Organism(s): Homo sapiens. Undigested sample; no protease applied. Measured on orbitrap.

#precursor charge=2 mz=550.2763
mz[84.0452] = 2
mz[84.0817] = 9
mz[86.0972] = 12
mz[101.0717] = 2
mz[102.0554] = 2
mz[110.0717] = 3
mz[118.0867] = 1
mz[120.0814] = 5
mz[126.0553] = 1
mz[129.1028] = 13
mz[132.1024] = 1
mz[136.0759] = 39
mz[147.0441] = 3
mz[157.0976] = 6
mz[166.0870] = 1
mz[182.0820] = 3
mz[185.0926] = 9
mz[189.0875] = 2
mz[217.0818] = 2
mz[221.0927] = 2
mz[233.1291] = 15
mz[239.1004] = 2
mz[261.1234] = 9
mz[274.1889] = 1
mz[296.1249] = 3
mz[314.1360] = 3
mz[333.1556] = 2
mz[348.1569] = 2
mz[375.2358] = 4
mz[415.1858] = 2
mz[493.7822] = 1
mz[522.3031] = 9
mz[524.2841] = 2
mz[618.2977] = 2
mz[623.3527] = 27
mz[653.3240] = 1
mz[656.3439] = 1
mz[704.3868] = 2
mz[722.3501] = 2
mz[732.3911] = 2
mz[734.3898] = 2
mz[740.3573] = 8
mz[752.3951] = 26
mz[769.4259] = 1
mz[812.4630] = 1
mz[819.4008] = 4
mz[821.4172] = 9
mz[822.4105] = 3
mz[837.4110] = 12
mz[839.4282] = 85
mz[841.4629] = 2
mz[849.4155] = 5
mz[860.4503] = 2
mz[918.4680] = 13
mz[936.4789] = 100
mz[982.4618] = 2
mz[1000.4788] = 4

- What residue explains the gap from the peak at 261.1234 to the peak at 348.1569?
  The gap equals 87.0335 and corresponds to serine (S), which has a residue mass of 87.0320.

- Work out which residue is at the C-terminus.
  V = valine.

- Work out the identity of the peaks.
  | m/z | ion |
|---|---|
| 118.0867 | y1+ |
| 274.1889 | y2+ |
| 375.2358 | y3+ |
| 522.3031 | y4+ |
| 623.3527 | y5+ |
| 752.3951 | y6+ |
| 839.4282 | y7+ |
| 936.4789 | y8+ |
| 261.1234 | b2+ |
| 348.1569 | b3+ |
| 982.4618 | b8+ |
| 734.3898 | y6-H2O+ |
| 821.4172 | y7-H2O+ |
| 822.4105 | y7-NH3+ |
| 918.4680 | y8-H2O+ |
| 233.1291 | a2+ |
| 157.0976 | PS-CO internal |
| 185.0926 | PS internal |
| 189.0875 | SE-CO internal |
| 217.0818 | SE internal |
| 296.1249 | PSE-H2O internal |
| 314.1360 | PSE internal |
| 415.1858 | PSET internal |
| 84.0452 | immonium E-H2O |
| 102.0554 | immonium E |
| 120.0814 | immonium F |
| 136.0759 | immonium Y |

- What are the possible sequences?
  1. YPSETFTRV, 0.99